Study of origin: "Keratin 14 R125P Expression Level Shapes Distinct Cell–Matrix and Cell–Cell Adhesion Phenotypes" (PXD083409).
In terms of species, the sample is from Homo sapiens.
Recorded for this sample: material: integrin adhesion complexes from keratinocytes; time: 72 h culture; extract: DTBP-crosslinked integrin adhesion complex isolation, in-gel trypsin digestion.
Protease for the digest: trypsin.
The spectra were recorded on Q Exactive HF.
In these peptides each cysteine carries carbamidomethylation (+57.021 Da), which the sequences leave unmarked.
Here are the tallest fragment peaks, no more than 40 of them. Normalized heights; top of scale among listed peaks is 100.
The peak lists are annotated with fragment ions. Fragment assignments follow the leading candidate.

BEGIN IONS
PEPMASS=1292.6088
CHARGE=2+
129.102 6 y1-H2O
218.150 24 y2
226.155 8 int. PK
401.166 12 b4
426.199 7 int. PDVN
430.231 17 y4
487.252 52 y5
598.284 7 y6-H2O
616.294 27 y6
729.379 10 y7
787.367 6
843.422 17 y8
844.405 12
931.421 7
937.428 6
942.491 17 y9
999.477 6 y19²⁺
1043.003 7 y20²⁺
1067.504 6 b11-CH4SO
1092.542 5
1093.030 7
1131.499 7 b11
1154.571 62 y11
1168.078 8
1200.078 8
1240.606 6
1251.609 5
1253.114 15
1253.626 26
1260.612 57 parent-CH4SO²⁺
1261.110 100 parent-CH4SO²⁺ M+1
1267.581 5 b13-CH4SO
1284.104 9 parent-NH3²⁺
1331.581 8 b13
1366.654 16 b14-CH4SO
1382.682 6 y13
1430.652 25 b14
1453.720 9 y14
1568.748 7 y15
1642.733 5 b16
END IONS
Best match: ADVDVSGPKM[Oxidation]DAEVPDVNIEGPDAK, probability 99%
Modifications: oxidation on M10; Chemical formula: C108H174N28O43S; Intensity explained: 83%; Bond coverage: 15 of 24; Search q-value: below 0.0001; Taxon: Homo sapiens; Precursor neutral mass: 2583.203 Da; Residues the ladder does not order: A1-D4, G7-M10, P15-D16, P22-D23, A24-K25